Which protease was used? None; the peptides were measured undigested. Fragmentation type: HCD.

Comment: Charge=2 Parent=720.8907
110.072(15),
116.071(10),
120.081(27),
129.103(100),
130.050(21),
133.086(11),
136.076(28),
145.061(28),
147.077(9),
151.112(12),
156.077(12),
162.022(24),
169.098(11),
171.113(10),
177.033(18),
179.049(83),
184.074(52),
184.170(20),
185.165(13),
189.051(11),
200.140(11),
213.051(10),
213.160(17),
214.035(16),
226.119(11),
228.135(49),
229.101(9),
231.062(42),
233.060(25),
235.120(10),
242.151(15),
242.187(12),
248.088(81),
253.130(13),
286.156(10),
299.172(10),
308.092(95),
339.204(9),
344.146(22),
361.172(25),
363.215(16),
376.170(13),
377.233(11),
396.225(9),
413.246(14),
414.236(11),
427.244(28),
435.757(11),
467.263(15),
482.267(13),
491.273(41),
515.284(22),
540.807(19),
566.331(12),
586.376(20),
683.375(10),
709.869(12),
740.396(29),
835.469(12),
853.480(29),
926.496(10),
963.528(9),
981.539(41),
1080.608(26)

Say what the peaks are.
248.088 -> y2; 231.062 -> y2-NH3; 491.273 -> b10++; 981.539 -> b10; 740.396 -> b8; 853.480 -> b9; 145.061 -> a2; 427.244 -> b9++; 1080.608 -> b11; 361.172 -> y3; 515.284 -> b5; 344.146 -> y3-NH3; 540.807 -> b11++; 467.263 -> PAGLQ internal; 242.151 -> AGL internal; 482.267 -> b10-H2O++; 566.331 -> PAGLQV internal; 835.469 -> b9-H2O; 414.236 -> b4; 226.119 -> PAG internal; 683.375 -> b7; 926.496 -> y9; 299.172 -> GLQ internal; 339.204 -> PAGL internal; 963.528 -> b10-H2O; 396.225 -> b4-H2O

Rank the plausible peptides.
GDLKTPAGLQVLND, probability 99%

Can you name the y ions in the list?
y2, y3 and y9.

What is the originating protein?
Elongation factor 1-beta (Eef1b, O70251), residues 4 to 17 (other genes whose proteins hold it: 1).

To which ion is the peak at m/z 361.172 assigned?
The m/z 361.172 peak is y3, meaning the last 3 residues (LND), charge 1+.

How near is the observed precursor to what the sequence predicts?
By calculation the m/z is 720.8883, which means an error of +3.4 ppm.